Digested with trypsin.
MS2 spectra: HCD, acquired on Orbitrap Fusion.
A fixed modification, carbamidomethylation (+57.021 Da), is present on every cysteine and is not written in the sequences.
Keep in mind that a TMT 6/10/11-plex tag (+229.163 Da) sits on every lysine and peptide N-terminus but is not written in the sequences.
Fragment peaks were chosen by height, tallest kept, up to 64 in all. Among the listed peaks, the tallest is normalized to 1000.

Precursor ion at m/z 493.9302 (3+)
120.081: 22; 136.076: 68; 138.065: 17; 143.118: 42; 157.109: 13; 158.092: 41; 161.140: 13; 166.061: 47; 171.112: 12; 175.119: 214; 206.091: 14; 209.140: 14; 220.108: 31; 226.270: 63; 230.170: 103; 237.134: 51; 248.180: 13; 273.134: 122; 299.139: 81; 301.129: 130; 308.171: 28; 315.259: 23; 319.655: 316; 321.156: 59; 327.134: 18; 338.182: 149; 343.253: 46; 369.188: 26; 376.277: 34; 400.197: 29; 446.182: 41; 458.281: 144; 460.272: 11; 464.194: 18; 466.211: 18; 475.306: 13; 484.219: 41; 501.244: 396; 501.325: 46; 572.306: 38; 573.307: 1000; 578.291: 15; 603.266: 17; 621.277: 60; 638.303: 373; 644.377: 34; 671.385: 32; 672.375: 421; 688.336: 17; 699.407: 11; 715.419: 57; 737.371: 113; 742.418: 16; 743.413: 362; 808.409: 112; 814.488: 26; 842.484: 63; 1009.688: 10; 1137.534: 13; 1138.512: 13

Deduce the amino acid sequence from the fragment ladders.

The precursor ion (m/z 493.9302, charge 3+) has a neutral mass of 1478.769 Da.

Series: y; read from: C-terminus; start: water plus a proton (19.018):
y1 175.119: +156.101 = R
y2 338.182: +163.063 = Y
y3 501.244: +163.062 = Y
y4 638.303: +137.059 = H
y5 737.371: +99.068 = V
y6 808.409: +71.038 = A
y? 1137.534: +329.125 = a stretch that the mass alone does not identify
Step from the last y ion to MH+: 342.24 = L/I with the terminal +229.16

We read the b series from the N-terminus, starting from a proton (1.007):
b1 343.253: +342.246 = L/I with the terminal +229.16
b2 458.281: +115.028 = D
b3 573.307: +115.026 = D
b4 672.375: +99.068 = V
b5 743.413: +71.038 = A
b6 842.484: +99.071 = V

It matches LDDVAVHYYR, which is 1478.772 Da by calculation. The ladders do not distinguish L from I.

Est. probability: 0.99
Annotated peaks: Y immonium at 136.076, int VA-CO at 143.118, y1-H2O at 157.109, y1-NH3 at 158.092, int VA at 171.112, y1 at 175.119, int VH-CO at 209.140, tag ion at 230.170, int VH at 237.134, int HY-CO at 273.134, int YY-CO at 299.139, int HY at 301.129, int AVH at 308.171, a1 at 315.259, y4^2 at 319.655, y2-NH3 at 321.156, int YY at 327.134, y2 at 338.182, b1 at 343.253, y5^2 at 369.188, int VHY at 400.197, b2 at 458.281, int HYY at 464.194, y3-NH3 at 484.219, y3 at 501.244, b3 at 573.307, y4-NH3 at 621.277, y4 at 638.303, a4 at 644.377, b4 at 672.375, a5 at 715.419, y5 at 737.371, b5 at 743.413, y6 at 808.409, a6 at 814.488, b6 at 842.484, y9 at 1137.534